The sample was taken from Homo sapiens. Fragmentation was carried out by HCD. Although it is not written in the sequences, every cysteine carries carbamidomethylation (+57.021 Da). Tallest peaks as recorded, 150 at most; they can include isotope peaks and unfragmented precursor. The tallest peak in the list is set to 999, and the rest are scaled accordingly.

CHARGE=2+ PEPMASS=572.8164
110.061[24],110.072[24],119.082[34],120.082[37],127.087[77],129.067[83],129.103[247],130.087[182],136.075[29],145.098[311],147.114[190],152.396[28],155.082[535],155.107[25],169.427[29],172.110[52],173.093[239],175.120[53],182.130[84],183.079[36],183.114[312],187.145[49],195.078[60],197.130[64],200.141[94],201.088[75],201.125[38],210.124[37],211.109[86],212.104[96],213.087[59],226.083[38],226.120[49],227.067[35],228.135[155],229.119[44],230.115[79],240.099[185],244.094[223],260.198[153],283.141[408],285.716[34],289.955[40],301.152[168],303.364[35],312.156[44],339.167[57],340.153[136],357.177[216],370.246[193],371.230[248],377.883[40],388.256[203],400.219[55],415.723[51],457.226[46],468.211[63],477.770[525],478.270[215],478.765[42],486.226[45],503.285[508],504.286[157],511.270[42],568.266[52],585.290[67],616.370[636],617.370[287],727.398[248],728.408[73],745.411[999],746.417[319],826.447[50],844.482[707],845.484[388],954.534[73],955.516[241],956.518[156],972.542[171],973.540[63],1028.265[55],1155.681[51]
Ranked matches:
1. ATQVELDQLK [99%]
Monoisotopic mass: 1143.6136 Da
Explained intensity: 80%
Bonds covered: 8 of 9
From protein: CLOCK-interacting pacemaker (CIPC, Q9C0C6)
Organism: Homo sapiens
Peaks accounted for:
ion	m/z
y1-H2O	129.103
y1-NH3	130.087
a2	145.098
y1	147.114
b2-H2O	155.082
b2	173.093
int(QV-CO)	200.141
int(VE-CO)	201.125
int(VE-H2O)	211.109
int(TQ-H2O)	212.104
int(QV)	228.135
int(VE)	229.119
int(TQ)	230.115
int(DQ)	244.094
y2	260.198
b3-H2O	283.141
b3	301.152
int(QVE-H2O)	339.167
int(QVE)	357.177
y3-H2O	370.246
y3-NH3	371.230
y3	388.256
b4	400.219
y8-H2O^2+	477.770
y8-H2O^2+ isotope	478.270
int(ELDQ)	486.226
y4	503.285
y4 isotope	504.286
y5	616.370
y5 isotope	617.370
y6-H2O	727.398
y6-H2O isotope	728.408
y6	745.411
y6 isotope	746.417
y7	844.482
y7 isotope	845.484
y8-H2O	954.534
y8-NH3	955.516
y8-NH3 isotope	956.518
y8	972.542
y8 isotope	973.540